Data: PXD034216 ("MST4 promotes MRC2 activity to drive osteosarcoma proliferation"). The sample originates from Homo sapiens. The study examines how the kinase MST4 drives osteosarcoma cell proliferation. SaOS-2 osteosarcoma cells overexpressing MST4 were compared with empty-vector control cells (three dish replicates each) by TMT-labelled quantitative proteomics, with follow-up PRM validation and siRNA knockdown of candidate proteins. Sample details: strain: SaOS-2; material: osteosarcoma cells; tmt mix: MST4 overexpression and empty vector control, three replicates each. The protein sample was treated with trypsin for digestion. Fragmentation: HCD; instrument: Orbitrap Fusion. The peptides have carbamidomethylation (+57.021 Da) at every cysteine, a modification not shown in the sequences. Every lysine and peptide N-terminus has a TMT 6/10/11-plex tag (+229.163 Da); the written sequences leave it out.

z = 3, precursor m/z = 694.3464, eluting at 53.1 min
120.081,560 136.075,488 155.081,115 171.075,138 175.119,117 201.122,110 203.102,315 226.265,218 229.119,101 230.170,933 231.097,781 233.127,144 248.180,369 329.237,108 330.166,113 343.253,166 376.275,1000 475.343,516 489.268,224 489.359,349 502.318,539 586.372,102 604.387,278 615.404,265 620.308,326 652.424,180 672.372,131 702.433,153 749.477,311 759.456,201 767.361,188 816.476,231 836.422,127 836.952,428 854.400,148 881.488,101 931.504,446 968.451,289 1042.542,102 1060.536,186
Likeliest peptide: VCMFSNMTNYEVK 99%
Elemental formula: C85[13C]8H147N19[15N]2O26S3; Monoisotopic mass: 2080.0197 Da; Precursor mass error: -1.1 ppm; Bonds covered: 9 of 12; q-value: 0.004; Observed mass: 2080.017 Da; Residues the ladder does not order: F4-S5, M7-T8, N9-Y10
Annotation: 120.081 immonium F; 136.075 immonium Y; 230.170 whole tag; 329.237 b1; 376.275 y1; 475.343 y2; 489.268 b2; 586.372 y3-H2O; 604.387 y3; 620.308 b3; 854.400 b5; 881.488 y5; 968.451 b6